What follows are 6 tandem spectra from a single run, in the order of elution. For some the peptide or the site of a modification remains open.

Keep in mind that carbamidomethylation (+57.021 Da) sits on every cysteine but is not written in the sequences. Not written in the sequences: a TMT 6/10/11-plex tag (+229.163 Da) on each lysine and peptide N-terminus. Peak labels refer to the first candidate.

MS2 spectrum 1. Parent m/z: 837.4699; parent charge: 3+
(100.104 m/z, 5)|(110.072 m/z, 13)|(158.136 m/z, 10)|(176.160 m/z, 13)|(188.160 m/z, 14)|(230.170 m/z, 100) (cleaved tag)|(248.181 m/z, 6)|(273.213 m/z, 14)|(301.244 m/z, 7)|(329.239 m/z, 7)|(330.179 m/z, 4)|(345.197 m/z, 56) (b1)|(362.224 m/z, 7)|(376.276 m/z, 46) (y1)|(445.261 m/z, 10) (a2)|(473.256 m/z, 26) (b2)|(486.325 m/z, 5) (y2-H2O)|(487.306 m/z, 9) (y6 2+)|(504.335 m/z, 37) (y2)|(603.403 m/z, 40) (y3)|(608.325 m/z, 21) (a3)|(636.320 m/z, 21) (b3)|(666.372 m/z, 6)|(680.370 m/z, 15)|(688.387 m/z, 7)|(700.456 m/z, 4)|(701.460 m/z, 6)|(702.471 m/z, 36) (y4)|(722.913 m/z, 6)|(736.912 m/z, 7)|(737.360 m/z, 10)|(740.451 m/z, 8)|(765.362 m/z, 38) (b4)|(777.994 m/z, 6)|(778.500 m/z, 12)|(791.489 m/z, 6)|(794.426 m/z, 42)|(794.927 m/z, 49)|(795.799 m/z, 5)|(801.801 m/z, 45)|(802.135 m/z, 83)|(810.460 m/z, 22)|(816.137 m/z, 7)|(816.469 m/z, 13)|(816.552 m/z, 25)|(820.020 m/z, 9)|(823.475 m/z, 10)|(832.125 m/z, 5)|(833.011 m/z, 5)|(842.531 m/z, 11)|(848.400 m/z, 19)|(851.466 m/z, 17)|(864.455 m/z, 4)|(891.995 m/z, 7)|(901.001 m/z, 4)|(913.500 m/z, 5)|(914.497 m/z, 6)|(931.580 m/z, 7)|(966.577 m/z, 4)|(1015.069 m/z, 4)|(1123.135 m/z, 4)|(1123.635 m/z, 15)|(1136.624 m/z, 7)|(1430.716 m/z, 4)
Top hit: DQYEMP[Oxidation]GKLDRVVQK as its M+1 isotope (about even, 50%); alternatively DQYEM[Oxidation]PGKLDRVVQK as its M+1 isotope (about even, 40%)

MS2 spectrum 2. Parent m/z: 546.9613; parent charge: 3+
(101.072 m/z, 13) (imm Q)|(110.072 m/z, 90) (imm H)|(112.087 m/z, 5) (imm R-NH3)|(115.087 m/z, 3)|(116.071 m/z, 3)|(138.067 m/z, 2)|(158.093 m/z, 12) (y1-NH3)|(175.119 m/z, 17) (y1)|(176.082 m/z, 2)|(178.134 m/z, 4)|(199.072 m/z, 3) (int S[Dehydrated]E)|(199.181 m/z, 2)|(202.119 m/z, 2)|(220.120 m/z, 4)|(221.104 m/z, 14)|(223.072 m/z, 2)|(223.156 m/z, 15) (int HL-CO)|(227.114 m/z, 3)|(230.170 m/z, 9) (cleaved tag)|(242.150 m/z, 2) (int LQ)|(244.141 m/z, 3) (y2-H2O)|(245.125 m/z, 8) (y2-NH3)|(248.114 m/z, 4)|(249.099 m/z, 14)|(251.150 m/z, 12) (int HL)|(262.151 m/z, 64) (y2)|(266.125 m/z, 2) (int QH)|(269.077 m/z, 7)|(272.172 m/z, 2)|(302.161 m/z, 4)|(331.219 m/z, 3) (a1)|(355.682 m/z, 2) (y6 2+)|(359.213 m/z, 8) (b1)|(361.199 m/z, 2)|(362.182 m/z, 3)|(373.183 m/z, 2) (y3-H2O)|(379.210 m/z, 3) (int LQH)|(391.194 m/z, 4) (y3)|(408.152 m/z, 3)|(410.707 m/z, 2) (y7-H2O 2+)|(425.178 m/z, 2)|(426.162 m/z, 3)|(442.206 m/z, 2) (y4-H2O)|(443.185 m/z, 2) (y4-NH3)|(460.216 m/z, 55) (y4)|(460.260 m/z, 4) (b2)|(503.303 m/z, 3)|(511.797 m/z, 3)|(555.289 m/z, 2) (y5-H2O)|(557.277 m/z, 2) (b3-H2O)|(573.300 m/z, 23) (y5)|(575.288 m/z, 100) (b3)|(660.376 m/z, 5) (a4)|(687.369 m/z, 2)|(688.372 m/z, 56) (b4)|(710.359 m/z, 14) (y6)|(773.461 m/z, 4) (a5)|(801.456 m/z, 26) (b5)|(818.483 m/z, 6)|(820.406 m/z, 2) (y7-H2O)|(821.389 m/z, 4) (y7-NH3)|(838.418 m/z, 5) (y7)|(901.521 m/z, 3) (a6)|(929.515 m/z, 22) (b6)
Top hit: ETDLLQHLS[Dehydrated]ESR (more likely than not, 75%); alternatively ETDLLQHLSE[Dehydrated]SR (less likely, 10%)

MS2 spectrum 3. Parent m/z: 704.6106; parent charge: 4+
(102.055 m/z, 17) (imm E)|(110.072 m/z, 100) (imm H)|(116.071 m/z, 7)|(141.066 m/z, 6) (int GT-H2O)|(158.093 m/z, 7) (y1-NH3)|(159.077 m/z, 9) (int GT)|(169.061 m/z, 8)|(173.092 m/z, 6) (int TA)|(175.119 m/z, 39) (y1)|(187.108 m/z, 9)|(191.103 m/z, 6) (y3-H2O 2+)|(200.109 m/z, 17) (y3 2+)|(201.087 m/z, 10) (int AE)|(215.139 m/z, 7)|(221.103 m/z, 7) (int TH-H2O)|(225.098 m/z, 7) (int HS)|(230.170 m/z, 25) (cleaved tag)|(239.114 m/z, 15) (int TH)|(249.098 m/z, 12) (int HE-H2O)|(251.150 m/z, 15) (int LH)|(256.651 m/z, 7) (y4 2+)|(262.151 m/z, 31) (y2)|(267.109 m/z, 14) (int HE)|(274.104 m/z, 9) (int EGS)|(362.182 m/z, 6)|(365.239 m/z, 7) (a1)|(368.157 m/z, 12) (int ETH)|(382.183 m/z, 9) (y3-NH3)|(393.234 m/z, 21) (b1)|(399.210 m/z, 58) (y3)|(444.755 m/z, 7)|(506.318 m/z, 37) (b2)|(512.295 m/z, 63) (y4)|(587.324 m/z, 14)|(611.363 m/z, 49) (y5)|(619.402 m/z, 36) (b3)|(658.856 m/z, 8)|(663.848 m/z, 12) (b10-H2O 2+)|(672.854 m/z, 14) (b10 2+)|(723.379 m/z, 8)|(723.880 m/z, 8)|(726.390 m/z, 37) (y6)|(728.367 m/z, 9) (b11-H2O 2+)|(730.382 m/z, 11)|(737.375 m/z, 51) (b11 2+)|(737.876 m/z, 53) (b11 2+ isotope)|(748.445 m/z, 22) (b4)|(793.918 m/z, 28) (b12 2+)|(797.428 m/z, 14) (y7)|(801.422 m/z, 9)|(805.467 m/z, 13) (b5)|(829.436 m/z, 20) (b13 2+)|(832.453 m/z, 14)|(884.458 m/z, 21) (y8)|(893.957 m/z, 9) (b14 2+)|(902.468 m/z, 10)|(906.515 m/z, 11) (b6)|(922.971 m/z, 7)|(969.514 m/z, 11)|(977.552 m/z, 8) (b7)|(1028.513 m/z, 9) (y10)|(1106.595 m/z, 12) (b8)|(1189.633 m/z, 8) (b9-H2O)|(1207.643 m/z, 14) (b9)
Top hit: YLLEGTAETHELAEGSSADVLHSR as its M+1 isotope (almost certain, 99%)

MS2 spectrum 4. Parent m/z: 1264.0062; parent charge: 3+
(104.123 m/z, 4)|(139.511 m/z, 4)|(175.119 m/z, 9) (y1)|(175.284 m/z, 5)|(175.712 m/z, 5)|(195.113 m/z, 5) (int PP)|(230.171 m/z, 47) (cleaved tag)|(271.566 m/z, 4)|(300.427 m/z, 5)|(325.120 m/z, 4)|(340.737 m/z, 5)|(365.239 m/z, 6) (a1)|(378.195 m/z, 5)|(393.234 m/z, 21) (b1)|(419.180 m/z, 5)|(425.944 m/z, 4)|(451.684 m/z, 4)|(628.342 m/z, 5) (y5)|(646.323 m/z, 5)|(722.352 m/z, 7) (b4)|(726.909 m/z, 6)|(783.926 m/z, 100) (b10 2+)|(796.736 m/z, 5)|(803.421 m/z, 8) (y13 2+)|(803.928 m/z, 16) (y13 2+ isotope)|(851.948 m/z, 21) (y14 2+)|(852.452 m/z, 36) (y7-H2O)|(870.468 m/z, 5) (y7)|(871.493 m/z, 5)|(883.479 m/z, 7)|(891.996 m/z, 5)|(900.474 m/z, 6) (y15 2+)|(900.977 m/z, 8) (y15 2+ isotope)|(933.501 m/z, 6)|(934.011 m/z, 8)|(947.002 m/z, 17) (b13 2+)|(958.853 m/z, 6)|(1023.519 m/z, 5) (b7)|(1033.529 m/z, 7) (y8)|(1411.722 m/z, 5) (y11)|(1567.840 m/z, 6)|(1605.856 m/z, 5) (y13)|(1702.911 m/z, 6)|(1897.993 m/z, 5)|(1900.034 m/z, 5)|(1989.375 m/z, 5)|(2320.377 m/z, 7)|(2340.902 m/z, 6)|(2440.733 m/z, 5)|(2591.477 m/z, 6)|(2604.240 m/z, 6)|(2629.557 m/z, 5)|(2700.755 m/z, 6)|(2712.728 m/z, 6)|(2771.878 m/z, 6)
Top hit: YAEETLSAKDPTQPPPPPLQHYLEQPVER as its M+1 isotope (highly likely, 90%)

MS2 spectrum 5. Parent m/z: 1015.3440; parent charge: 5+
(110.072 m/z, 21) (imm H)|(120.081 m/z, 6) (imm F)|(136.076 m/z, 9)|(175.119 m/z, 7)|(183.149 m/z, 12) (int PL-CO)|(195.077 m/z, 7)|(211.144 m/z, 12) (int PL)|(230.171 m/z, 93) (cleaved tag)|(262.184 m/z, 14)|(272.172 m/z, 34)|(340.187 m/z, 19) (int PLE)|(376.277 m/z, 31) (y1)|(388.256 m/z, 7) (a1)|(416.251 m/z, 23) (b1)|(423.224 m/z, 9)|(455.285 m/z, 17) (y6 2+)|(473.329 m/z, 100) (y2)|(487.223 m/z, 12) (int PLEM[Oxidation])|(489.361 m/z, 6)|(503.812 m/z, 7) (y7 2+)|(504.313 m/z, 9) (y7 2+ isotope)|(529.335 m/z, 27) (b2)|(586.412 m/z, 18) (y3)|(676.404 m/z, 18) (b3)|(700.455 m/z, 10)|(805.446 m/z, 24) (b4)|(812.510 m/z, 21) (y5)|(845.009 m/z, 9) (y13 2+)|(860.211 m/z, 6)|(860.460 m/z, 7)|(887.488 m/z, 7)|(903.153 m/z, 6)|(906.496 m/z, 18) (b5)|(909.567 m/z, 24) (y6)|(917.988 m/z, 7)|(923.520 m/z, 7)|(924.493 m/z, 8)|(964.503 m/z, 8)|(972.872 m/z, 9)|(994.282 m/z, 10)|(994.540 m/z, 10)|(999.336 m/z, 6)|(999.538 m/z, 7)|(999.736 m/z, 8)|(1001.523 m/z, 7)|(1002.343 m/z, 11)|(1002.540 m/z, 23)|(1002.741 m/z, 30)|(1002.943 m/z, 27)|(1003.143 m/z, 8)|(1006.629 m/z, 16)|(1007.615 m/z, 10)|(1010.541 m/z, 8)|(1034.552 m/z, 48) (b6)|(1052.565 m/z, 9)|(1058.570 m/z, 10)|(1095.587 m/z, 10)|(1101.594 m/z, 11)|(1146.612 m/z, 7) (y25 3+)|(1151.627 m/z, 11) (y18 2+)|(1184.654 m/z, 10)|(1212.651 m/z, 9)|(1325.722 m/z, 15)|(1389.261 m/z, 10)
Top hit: WLFETQPLEM[Oxidation]IHQQEQQKPEEEEGKGPGGPPPELPK as its M+2 isotope (about even, 60%); alternatively WLFETQPLEMIHQQEQQKPEEEEGKGP[Oxidation]GGPPPELPK as its M+2 isotope (less likely, 15%); alternatively WLFETQP[Oxidation]LEMIHQQEQQKPEEEEGKGPGGPPPELPK as its M+2 isotope (less likely, 5%)

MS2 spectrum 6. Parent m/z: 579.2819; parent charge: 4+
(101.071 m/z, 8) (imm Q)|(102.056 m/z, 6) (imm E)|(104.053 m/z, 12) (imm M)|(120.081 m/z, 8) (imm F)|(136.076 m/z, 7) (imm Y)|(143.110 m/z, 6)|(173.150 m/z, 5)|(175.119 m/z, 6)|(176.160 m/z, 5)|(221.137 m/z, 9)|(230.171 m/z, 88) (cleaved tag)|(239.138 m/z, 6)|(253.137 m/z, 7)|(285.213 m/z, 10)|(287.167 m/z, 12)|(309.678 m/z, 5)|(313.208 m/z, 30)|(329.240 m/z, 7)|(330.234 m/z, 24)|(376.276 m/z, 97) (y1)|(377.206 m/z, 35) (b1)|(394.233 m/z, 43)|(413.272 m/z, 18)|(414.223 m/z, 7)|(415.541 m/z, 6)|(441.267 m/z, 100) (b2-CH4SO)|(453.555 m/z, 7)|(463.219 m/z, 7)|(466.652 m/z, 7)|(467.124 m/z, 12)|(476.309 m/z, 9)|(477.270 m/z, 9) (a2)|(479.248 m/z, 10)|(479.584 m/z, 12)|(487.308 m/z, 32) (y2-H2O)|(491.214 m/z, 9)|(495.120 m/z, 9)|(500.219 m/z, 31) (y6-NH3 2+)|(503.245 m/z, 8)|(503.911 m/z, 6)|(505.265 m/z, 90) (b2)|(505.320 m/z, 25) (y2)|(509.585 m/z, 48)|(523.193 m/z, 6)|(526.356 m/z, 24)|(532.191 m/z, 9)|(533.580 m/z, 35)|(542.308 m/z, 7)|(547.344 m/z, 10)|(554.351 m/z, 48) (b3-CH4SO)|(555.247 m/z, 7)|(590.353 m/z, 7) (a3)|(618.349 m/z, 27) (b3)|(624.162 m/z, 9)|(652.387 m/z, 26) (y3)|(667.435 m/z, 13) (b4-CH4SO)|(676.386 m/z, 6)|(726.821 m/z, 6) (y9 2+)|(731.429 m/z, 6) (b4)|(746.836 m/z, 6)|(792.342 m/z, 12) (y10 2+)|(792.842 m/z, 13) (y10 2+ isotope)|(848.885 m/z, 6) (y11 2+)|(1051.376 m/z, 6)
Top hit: M[Oxidation]QLIMLCYNPDFEK plus a calcium ion in place of two protons (+37.947 Da), site not determined (highly likely, 90%)

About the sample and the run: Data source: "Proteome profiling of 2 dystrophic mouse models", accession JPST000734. The specimen is from Mus musculus. Recorded for this sample: strain: C57BL/6 background; material: tibialis anterior muscle; health: mixed: healthy and Duchenne muscular dystrophy models; multiplexed genotypes: wild type, mdx, mdx52 (3 mice each); fraction: IEF fraction 49. enzyme=trypsin. For these measurements the instrument was Q Exactive and fragmentation was done by HCD.